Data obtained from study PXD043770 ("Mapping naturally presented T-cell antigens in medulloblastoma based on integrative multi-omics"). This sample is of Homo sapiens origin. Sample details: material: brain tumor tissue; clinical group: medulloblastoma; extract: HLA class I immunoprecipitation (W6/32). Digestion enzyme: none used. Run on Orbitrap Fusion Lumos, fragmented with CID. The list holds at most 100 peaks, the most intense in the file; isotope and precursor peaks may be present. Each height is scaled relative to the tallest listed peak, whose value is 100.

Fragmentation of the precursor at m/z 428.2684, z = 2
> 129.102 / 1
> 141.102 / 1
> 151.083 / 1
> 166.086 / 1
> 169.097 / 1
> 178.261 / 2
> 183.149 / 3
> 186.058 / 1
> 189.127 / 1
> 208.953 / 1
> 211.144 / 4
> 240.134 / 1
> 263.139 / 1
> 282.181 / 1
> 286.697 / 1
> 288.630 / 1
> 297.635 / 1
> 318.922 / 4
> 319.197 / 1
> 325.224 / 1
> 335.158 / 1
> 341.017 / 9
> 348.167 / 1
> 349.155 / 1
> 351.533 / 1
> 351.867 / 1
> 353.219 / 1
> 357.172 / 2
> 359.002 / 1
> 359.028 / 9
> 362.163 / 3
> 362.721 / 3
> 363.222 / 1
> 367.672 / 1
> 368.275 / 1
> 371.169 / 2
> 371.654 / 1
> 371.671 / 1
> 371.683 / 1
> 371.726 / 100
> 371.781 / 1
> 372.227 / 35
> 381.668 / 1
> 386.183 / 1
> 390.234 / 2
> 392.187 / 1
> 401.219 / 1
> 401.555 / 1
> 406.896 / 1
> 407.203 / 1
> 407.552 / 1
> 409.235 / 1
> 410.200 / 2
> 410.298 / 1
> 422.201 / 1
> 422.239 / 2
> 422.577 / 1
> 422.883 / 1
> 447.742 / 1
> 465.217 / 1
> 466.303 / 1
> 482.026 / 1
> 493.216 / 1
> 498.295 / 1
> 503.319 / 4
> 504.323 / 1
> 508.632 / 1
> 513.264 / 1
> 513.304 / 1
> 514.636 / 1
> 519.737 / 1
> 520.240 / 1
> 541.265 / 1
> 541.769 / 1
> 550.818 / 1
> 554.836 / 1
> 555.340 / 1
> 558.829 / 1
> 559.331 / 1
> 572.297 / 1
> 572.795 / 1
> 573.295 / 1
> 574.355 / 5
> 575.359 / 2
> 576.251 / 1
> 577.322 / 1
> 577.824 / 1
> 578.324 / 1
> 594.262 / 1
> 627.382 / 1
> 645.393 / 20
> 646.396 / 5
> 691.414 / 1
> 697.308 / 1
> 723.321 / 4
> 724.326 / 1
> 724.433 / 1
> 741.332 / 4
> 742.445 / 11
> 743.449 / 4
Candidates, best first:
* IPAAIATAK: 99%
Bonds covered: 6 of 8 | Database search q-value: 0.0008 | From protein: UBX domain-containing protein 4 (UBXN4, Q92575) | Protein's organism: Homo sapiens | Neutral mass: 854.522 Da | Stretches of unproven order: T7-K9
Annotation:
m/z 129.102: y1-18
m/z 141.102: int PA-28
m/z 169.097: int PA
m/z 183.149: a2
m/z 211.144: b2
m/z 240.134: int PAA
m/z 282.181: b3
m/z 319.197: y3
m/z 325.224: a4
m/z 353.219: b4
m/z 362.721: y8-18^2
m/z 363.222: y8-18^2 isotope
m/z 371.726: y8^2
m/z 372.227: y4-18
m/z 390.234: y4
m/z 466.303: b5
m/z 503.319: y5
m/z 504.323: y5 isotope
m/z 574.355: y6
m/z 575.359: y6 isotope
m/z 627.382: y7-18
m/z 645.393: y7
m/z 646.396: y7 isotope
m/z 691.414: b8-18
m/z 724.433: y8-18
m/z 742.445: y8
m/z 743.449: y8 isotope